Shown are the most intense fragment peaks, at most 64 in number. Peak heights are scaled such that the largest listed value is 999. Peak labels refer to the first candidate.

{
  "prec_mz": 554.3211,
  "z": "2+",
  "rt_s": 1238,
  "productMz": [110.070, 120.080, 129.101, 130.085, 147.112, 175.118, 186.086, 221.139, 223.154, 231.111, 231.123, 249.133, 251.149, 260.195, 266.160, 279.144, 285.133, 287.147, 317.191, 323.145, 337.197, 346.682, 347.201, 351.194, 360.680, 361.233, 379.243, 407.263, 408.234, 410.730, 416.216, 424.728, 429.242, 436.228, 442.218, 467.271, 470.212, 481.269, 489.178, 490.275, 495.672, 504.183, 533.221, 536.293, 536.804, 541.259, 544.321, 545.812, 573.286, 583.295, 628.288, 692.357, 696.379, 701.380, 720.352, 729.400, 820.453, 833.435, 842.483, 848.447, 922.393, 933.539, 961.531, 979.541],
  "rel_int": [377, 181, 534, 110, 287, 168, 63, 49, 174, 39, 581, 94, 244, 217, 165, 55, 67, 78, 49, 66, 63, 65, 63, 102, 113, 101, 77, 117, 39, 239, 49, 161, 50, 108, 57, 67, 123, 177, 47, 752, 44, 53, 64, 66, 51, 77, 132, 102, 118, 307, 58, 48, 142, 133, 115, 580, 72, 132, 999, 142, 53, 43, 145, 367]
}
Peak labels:
y7	842.483
y8^2	490.275
y6	729.400
y1-H2O	129.101
imm H	110.070
y8	979.541
y1	147.112
int(HL)	251.149
y2	260.195
imm F	120.080
b8^2	481.269
int(HL-CO)	223.154
b2	266.160
b7^2	424.728
b8	961.531
b7	848.447
b6	701.380
y4	544.321
int(GQHF)	470.212
y3	407.263
y1-NH3	130.085
int(HLGQ)	436.228
b6^2	351.194
parent-NH3^2	545.812
b3-H2O	361.233
b2-NH3	249.133
b3	379.243
a7	820.453
int(HF)	285.133
int(GQH)	323.145
int(GQ)	186.086
b7-NH3^2	416.216
a8	933.539
First choice: KHLGQHFLK
How sure: 99%
Chemical formula: C52H82N16O11; Precursor mass error: -6.5 ppm; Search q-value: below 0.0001; Source protein: Ribosomal RNA small subunit methyltransferase A (rsmA, A5FLP4); Residues: 8-16; Residues the ladder does not order: G4-Q5

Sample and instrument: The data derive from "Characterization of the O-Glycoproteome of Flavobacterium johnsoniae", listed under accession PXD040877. The sample was sourced from Flavobacterium johnsoniae UW101. Conditions of this sample: strain: UW101; material: soluble fraction; extract: SDS-PAGE gel bands, trypsin digest. Proteolytic enzyme: trypsin. Spectra were acquired on Orbitrap Fusion Lumos.